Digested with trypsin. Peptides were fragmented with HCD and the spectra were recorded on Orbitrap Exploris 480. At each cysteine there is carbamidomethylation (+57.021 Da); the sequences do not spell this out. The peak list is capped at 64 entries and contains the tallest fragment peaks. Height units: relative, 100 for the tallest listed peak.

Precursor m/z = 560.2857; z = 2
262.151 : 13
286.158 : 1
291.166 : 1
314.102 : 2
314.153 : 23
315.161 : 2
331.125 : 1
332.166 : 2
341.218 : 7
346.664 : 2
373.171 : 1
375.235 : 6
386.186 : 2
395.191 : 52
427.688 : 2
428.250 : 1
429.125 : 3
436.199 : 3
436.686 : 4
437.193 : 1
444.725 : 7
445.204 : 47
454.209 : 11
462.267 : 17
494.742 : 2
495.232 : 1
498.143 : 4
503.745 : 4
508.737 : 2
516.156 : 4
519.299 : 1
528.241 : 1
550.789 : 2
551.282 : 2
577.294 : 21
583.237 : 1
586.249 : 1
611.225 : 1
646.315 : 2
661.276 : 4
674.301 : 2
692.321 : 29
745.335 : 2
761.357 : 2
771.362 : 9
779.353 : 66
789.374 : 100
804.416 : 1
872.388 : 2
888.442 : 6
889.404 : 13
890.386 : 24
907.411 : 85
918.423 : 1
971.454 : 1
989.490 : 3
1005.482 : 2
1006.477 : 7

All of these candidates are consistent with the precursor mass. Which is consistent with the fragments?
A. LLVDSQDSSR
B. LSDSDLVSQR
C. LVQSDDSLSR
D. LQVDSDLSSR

The answer is C. b and y ions matched: 3 for A, 3 for B, 14 for C and 7 for D.

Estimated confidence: 99%
What each peak is:
907.411	y8
779.353	y7
445.204	y8-H2O^2
692.321	y6
890.386	y8-NH3
577.294	y5
462.267	y4
889.404	y8-H2O
262.151	y2
454.209	y8^2
1006.477	y9
341.218	b3
375.235	y3
503.745	y9^2
745.335	b7
551.282	precursor-H2O^2
494.742	y9-H2O^2
346.664	y6^2
495.232	y9-NH3^2
331.125	QSD internal
428.250	b4